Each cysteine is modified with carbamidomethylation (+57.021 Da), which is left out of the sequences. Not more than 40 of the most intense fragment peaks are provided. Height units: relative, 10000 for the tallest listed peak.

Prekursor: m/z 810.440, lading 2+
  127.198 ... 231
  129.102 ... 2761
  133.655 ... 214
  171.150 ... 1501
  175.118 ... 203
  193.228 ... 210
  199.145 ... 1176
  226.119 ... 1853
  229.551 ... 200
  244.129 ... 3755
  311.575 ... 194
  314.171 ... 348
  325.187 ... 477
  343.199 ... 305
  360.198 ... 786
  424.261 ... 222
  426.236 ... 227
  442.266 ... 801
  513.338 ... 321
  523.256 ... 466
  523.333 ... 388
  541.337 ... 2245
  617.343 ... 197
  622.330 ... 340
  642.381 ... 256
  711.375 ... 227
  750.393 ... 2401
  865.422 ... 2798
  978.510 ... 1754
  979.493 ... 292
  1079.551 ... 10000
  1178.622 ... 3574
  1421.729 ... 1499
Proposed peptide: VVDKVTLDQVYGGAR, almost certain, 99%
Molecular formula: C71H118N20O23
Calculated monoisotopic mass: 1618.8679 Da
Share of listed intensity explained: 84%
Bond coverage: 11 of 14
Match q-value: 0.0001
Source protein: Citrate synthase (BJF96_g5019, A0A2J8E507)
Location: 65-79
Organism: Verticillium dahliae
Observed mass: 1618.865 Da
Order taken from the database: G12-A14
Ion assignments:
a(2)	171.150
y(1)	175.118
b(2)	199.145
DK internal	244.129
b(3)	314.171
VDK internal	343.199
y(4)	360.198
b(4)-H2O	424.261
b(4)	442.266
a(5)	513.338
y(5)	523.256
b(5)-H2O	523.333
b(5)	541.337
y(6)	622.330
b(6)	642.381
y(13) 2+	711.375
y(7)	750.393
y(8)	865.422
y(9)	978.510
y(10)	1079.551
y(11)	1178.622
y(13)	1421.729

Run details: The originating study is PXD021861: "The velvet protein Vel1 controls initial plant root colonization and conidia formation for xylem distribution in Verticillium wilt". In terms of species, the sample is from Verticillium dahliae JR2. Sample details: strain: JR2; material: mycelium; medium: potato dextrose medium; time: 72 h growth; extract: GFP-Trap affinity pull-down. Digestion: trypsin. Instrument of acquisition: Q Exactive HF. Charge deconvolution was applied to those fragments whose charge was readable.